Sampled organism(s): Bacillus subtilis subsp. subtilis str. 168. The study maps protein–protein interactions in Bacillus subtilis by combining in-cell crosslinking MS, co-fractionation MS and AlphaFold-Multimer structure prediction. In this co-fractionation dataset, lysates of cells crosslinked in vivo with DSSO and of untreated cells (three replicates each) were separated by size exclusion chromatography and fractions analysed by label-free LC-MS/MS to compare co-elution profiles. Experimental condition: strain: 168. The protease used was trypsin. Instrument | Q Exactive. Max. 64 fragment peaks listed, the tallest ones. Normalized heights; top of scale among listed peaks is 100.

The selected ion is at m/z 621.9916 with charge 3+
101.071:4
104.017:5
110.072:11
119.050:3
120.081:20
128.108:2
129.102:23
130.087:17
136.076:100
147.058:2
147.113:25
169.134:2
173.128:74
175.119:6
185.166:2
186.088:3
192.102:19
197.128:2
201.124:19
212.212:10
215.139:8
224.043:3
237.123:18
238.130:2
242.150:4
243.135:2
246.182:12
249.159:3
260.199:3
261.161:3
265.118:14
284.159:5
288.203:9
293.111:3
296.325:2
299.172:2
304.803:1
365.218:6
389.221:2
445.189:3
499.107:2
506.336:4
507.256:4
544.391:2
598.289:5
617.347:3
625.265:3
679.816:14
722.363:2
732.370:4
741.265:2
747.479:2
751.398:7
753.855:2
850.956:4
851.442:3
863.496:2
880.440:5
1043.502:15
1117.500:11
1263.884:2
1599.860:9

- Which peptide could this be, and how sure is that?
  YTTDRHDLDLQFLVK
Posterior probability: 99%

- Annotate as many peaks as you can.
  imm. Q	101.071
imm. H	110.072
imm. F	120.081
y1-H2O	129.102
y1-NH3	130.087
imm. Y	136.076
y1	147.113
a2	237.123
LQ internal	242.150
y2	246.182
FL internal	261.161
b2	265.118
LQF internal	389.221
b7(2+)	445.189
y4	506.336
b11(2+)	679.816
y6	747.479
y14(2+)	850.956
b9	1117.500
y13	1599.860

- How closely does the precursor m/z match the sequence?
  Calculated m/z 621.9915 implies an error of +0.2 ppm.

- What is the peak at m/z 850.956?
  The signal at m/z 850.956 corresponds to y14(2+), namely the last 14 residues (TTDRHDLDLQFLVK), charge 2+.

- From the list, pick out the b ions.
  b2, b7, b9 and b11.